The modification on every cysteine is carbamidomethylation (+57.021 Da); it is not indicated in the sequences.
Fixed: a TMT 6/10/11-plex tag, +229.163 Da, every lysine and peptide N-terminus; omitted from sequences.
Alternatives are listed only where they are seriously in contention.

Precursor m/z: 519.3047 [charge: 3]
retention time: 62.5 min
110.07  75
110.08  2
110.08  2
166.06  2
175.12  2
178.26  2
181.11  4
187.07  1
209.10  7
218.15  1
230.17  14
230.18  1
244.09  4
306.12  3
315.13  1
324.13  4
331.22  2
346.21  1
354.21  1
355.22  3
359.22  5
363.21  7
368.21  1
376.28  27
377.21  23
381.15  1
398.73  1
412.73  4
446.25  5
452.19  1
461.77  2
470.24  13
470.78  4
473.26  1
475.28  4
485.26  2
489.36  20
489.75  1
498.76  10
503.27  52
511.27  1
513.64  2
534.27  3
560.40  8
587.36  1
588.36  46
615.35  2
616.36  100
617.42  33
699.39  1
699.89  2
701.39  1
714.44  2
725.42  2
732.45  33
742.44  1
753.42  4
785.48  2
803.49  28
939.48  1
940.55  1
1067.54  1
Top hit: ESGIHADGALK [99%]
Elemental formula: C62[13C]8H116N16[15N]2O21 | Calculated mass: 1554.8772 Da | Precursor error: +9.7 ppm | Matched intensity: 93% | Bond coverage: 10 of 10 | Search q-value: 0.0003 | Protein match: Homocitrate synthase (Dhaf_1522, B8FP49) | Termini: one end was not made by the enzyme | Order not shown by the fragments: none
Fragment matches:
110.07	immonium H
181.11	internal HA-CO
187.07	internal AD
209.10	internal HA
230.17	cleaved tag
244.09	internal ADG
315.13	internal ADGA
324.13	internal HAD
331.22	a1+
359.22	b1+
368.21	b5-H2O++
376.28	y1+
377.21	b5++
381.15	internal HADG
412.73	b6++
446.25	b2+
461.77	y7-H2O++
470.24	b7++
470.78	y7++
475.28	a3+
485.26	b3-H2O+
489.36	y2+
489.75	b8-H2O++
498.76	b8++
503.27	b3+
534.27	b9++
560.40	y3+
588.36	a4+
616.36	b4+
617.42	y4+
714.44	y5-H2O+
725.42	a5+
732.45	y5+
753.42	b5+
785.48	y6-H2O+
803.49	y6+
939.48	b7+
940.55	y7+
1067.54	b9+

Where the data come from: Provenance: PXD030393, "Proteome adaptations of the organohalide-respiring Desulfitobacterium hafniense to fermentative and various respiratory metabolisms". Species: Desulfitobacterium hafniense DCB-2. The sample: strain: DCB-2; material: cells; extract: OFF-Gel peptide fraction; fraction: 05. Proteolytic enzyme: trypsin. Spectra from Orbitrap Fusion Lumos, fragmentation method HCD.